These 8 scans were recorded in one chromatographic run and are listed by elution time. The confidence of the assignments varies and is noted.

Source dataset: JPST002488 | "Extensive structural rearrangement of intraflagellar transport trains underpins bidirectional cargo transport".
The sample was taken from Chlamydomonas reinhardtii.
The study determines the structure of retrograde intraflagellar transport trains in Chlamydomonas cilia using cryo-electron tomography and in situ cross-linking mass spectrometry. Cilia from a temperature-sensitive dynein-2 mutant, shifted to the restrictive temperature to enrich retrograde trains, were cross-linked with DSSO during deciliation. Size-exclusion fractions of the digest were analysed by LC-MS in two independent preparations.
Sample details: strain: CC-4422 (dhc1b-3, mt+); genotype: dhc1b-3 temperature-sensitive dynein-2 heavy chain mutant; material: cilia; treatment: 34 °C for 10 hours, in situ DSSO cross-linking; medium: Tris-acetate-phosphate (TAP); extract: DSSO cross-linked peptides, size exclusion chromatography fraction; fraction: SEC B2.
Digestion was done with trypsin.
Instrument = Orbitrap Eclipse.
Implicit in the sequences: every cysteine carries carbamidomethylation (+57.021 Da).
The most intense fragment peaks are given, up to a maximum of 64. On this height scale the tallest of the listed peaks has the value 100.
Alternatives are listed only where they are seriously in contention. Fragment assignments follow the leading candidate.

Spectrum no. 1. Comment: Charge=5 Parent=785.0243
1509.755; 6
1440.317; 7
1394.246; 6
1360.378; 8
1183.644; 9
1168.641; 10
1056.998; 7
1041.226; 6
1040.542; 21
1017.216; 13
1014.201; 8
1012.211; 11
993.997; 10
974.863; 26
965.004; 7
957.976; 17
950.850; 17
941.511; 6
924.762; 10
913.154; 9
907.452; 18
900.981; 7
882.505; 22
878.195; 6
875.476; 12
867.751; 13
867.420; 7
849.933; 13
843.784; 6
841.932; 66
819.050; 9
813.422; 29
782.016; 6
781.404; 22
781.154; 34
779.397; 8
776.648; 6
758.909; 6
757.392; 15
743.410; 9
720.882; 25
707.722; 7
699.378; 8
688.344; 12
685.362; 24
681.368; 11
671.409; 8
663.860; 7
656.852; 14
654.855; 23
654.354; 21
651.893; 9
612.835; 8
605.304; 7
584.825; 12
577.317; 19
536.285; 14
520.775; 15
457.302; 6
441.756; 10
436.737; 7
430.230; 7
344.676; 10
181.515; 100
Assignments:
ion	m/z
y6	671.409
y8 +PN	882.505
y8(2+)	441.756
y16(2+)	900.981
y17(2+) +Q	965.004
y18(3+) +I	681.368
y21(2+) +PQV	1183.644
y24(3+) +NEK	913.154
y25(3+) +I	950.850
y27(3+) +QA	1017.216
b6	688.344
b6(2+)	344.676
b8(2+) +LA	436.737
b10(2+) +QA	536.285
b19(3+)	707.722
Proposed peptide: KMTQAQLAQAINEKPQVIQEYEQGKAIPNPQVLSK
Assignment confidence: 90%
PTMs: none; Calculated mass: 3920.0830 Da; Source protein: Uncharacterized protein (CHLRE_02g108450v5, A8I3Q0)

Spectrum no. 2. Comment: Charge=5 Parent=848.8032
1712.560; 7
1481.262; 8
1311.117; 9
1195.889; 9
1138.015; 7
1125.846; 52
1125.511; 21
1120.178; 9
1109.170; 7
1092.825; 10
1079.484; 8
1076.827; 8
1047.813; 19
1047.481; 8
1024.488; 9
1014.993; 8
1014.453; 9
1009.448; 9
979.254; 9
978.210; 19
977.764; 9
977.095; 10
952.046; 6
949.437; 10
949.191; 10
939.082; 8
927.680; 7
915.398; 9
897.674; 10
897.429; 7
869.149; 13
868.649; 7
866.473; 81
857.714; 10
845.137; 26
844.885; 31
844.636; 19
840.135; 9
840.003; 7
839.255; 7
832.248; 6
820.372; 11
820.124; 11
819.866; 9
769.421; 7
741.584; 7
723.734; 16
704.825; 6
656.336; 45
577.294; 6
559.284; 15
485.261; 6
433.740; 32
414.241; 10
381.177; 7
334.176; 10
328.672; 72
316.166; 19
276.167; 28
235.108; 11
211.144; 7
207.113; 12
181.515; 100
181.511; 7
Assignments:
ion	m/z
y2 +TR	276.167
y5 +PAD	559.284
y6 +P	656.336
y6(2+)	328.672
y7 +L	769.421
y8 +P	866.473
y8(2+)	433.740
b2 +FS	235.108
b3 +V	334.176
b31(3+)	1125.511
b3-H2O	316.166
a2	207.113
PPAD internal	381.177
b31(3+) 13C	1125.846
Proposed peptide: FSVLSGDVHCAGYGMFHSRPADVKPDDAEEVPLPPADTR
Assignment confidence: 60%

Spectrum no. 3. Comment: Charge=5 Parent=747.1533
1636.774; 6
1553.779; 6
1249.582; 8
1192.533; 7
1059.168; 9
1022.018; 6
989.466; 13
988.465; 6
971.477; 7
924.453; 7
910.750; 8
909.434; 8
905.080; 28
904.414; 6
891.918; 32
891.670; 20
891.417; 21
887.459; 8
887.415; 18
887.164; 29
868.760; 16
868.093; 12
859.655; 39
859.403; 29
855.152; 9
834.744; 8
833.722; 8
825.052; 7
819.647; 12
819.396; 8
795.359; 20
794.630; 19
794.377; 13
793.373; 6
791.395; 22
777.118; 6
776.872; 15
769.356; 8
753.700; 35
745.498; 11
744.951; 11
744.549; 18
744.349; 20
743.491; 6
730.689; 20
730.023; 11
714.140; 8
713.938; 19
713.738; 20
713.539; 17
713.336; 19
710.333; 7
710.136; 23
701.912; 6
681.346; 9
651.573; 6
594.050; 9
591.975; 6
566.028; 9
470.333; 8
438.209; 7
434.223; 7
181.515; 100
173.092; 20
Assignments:
ion	m/z
y4	434.223
y7 +FPD	793.373
y15	1636.774
y16(2+) +H	887.415
y18(2+) +MA	988.465
b2 +TA	173.092
Proposed peptide: TAQCVALCHCDLTLLMAHDLVAAMKDFPDSAEK
Assignment confidence: 60%

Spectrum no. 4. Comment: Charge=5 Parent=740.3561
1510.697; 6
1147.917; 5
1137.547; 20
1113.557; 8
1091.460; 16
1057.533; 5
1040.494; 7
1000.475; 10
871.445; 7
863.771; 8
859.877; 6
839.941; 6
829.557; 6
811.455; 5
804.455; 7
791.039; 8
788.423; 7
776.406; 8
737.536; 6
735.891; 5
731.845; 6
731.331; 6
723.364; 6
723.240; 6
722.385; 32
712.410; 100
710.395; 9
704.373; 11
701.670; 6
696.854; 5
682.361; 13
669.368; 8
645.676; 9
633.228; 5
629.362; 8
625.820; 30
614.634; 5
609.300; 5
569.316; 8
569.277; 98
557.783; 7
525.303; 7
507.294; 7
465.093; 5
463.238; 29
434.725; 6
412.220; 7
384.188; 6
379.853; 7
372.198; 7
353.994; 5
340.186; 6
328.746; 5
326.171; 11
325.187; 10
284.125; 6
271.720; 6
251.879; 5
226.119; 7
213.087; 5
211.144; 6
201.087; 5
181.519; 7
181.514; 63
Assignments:
ion	m/z
y5	569.316
y8(2+) +PMA	434.725
y9(2+) +G	463.238
y10 +D	1040.494
y11 +P	1137.547
y11(2+)	569.277
y11(3+)	379.853
y12(2+) +L	625.820
y13(2+) +L	682.361
b8	731.331
b12	1091.460
PGA internal	226.119
GEP internal	284.125
PLD internal	326.171
PGAAS internal	384.188
Proposed peptide: GSSNNTGLSSGEPGAASGFSPLDLMLLPDGPMAHAVSR
Assignment confidence: 60%

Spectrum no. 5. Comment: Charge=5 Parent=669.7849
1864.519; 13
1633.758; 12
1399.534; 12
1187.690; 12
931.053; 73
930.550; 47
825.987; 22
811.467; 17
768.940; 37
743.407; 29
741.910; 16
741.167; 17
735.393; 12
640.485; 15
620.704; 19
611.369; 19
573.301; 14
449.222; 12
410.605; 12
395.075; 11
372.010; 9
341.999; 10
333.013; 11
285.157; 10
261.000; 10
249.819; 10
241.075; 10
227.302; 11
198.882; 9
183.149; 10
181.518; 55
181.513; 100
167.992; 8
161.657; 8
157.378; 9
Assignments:
ion	m/z
y10(2+)	611.369
y13(2+) +TVD	768.940
y16(2+) +PLL	930.550
y16(3+)	620.704
b7	811.467
b10(2+) +YNG	573.301
b13(2+) +LNL	743.407
NGL internal	285.157
y16(2+) 13C	931.053
Proposed peptide: AKELQQLYNGLNLPLLTVDERLDVLLHVK
Assignment confidence: 60%

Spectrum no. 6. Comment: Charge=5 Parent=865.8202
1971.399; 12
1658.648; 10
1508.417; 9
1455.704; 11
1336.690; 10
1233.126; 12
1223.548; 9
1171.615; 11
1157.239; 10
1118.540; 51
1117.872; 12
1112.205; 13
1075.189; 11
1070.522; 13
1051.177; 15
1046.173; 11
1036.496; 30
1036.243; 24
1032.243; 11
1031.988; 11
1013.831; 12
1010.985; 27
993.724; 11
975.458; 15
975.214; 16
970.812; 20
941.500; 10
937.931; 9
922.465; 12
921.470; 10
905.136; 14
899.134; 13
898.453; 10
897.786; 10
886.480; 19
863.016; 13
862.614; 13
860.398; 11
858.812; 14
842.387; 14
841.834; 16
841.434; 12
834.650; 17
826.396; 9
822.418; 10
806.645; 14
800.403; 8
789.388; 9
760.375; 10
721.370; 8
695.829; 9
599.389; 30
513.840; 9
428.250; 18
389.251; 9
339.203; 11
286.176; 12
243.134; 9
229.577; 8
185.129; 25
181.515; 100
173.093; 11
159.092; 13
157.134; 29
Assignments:
ion	m/z
y3 +ITR	389.251
y5 +PI	599.389
y24(2+)	1455.704
y24(3+)	970.812
y27(3+) +ANQ	1075.189
b2 +AL	185.129
b3 +T	286.176
b5 +AA	428.250
b8 +MDW	860.398
b4-H2O	339.203
b8-H2O	842.387
a2	157.134
imm(W)	159.092
Proposed peptide: ALTAAMDWLEANQM(+15.99)AEVEEFEHHLKELEGLCNPIITR
Assignment confidence: 60%

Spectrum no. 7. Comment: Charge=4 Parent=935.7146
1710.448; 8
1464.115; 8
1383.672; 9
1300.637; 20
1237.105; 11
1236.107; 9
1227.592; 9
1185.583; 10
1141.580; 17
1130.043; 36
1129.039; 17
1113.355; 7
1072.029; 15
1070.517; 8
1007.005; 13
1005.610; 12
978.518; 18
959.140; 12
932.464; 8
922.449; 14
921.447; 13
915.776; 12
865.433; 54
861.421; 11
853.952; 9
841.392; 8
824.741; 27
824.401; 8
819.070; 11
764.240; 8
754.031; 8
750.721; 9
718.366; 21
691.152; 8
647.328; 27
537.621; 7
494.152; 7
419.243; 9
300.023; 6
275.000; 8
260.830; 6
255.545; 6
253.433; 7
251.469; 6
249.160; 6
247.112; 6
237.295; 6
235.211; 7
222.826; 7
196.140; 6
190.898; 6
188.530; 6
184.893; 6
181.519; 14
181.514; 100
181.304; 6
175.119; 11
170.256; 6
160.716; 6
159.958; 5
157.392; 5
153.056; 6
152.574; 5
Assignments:
ion	m/z
y1 +R	175.119
y3 +ML	419.243
y5 +NN	647.328
y6 +A	718.366
y7 +F	865.433
y8 +L	978.518
y9 +Y	1141.580
b17(2+)	1007.005
b19(2+) +ED	1129.039
b20(2+) +L	1185.583
b21(2+) +T	1236.107
b21(3+)	824.401
b23(3+) +QY	921.447
b24(3+) +L	959.140
b21-NH3(2+)	1227.592
Proposed peptide: LPDARPLINVCDRFDMVEDLTQYLFANNMLR
Assignment confidence: 90%
PTMs: only the fixed ones; Calculated mass: 3738.8320 Da; Source protein: Clathrin heavy chain (CHLRE_02g101400v5, A0A2K3E2B8)

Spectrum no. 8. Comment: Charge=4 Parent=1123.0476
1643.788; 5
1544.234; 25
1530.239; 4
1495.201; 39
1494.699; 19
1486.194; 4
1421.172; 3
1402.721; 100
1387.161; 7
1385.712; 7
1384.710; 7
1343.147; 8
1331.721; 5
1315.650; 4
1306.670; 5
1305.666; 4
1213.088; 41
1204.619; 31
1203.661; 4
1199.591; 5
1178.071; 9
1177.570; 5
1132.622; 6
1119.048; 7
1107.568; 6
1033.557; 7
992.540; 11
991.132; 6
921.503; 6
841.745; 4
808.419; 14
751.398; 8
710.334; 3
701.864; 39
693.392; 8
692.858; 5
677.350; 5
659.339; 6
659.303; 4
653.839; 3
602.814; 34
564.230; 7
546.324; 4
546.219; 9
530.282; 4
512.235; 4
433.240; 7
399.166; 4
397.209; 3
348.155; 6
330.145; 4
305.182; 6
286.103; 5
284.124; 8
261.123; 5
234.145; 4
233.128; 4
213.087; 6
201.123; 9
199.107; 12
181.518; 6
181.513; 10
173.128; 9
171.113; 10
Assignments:
ion	m/z
y2 +SK	234.145
y3 +A	305.182
y4 +Q	433.240
y5 +I	546.324
y6 +F	693.392
y7 +D	808.419
y8 +L	921.503
y9 +A	992.540
y10 +D	1107.568
y11 +P	1204.619
y11(2+)	602.814
y12 +T	1305.666
y13 +P	1402.721
y13(2+)	701.864
y14(2+) +V	751.398
b2 +SL	201.123
b5 +LDT	530.282
b6 +F	677.350
b9 +LKD	1033.557
b10 +V	1132.622
b11 +A	1203.661
b12 +Q	1331.721
b20(2+)	1177.570
b21(2+) +A	1213.088
b23(2+) +PY	1343.147
b26(2+) +SSE	1494.699
b27(2+) +V	1544.234
y13-H2O	1384.710
y13-H2O(2+)	692.858
b6-H2O	659.339
b25-H2O(2+)	1421.172
b26-NH3(2+)	1486.194
a2	173.128
VA internal	171.113
PT internal	199.107
PD internal	213.087
PY-CO internal	233.128
PY internal	261.123
DAP internal	284.124
PYS-H2O internal	330.145
PYS internal	348.155
PDAL internal	397.209
PDALD internal	512.235
PYSSE internal	564.230
PDALDF internal	659.303
b20(2+) 13C	1178.071
y12 13C	1306.670
y13-H2O 13C	1385.712
b26(2+) 13C	1495.201
Proposed peptide: SLLDTFLKDVAQLCEDFSRDAPYSSEVPTPDALDFIQASK
Assignment confidence: 99%
PTMs: only the fixed ones; Calculated mass: 4488.1683 Da; Source protein: Dynein-1-beta heavy chain, flagellar inner arm I1 complex (DHC10, Q9MBF8)